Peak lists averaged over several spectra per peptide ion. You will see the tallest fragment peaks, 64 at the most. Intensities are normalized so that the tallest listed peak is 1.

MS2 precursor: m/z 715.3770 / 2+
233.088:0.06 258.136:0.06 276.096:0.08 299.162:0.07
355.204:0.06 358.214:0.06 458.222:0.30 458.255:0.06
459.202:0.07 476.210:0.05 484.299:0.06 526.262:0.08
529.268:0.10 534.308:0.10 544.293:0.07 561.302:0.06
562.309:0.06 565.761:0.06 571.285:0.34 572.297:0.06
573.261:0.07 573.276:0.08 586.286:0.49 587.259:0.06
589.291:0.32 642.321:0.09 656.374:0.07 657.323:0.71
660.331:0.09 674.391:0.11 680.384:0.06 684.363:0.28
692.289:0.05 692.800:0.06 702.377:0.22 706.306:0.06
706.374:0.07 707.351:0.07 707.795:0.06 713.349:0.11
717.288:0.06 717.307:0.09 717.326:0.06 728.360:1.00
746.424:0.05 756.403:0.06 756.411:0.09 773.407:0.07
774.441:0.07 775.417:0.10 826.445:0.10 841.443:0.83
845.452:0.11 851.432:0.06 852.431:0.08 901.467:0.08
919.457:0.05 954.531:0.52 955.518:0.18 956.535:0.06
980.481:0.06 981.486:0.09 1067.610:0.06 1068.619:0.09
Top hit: SMGSLLLAAGAPGER - near certain
Formula: C60H104N18O20S
Theoretical neutral mass: 1428.7395 Da
Intensity explained: 67%
Order not shown by the fragments: S1-G3, P12-R15
Peaks accounted for: 258.136 is internal GSL, 276.096 is b3, 458.222 is y4, 476.210 is b5, 529.268 is y5, 534.308 is y11++, 561.302 is a6, 571.285 is b6-H2O, 572.297 is b6-H2O isotope, 586.286 is y6, 589.291 is b6, 657.323 is y7, 674.391 is a7, 684.363 is b7-H2O, 702.377 is b7, 706.374 is prec-H2O++, 728.360 is y8, 773.407 is b8, 826.445 is b9-H2O, 841.443 is y9, 901.467 is b10, 954.531 is y10, 1067.610 is y11

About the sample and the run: Sample source (organism): Zea mays. Precursors were fragmented using CID.